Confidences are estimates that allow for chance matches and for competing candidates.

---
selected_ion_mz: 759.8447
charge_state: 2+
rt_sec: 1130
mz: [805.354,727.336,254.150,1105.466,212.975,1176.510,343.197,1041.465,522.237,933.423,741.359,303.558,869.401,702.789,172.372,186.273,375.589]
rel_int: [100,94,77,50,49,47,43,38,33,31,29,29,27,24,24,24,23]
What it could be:
1) ATVAAGDQPADAEM(ox)R [high]
Mods: oxidation on M14
Monoisotopic mass: 1517.6780 Da
Explained intensity: 60%
Bond coverage: 5 of 14
Organism: Bos taurus
Observed mass: 1517.675 Da
Residues whose order the peaks leave open: A1-A4, G6-D7, P9-D11, A12-R15
Ions assigned:
y(4)+: 522.24
y(7)+: 805.35
y(8)+: 933.42
y(10)+: 1105.47
y(11)+: 1176.51
b(4)+: 343.20
y(7)-CH4SO+: 741.36
y(10)-CH4SO+: 1041.47
b(3)-H2O+: 254.15

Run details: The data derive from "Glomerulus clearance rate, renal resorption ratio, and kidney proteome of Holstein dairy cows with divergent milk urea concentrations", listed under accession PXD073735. The specimen is from Bos taurus. Experimental condition: strain: German Holstein; material: kidney cortex and medulla; medium: total mixed ration, 15% crude protein. The proteins were cleaved with trypsin. Analysis was carried out on Q Exactive HF.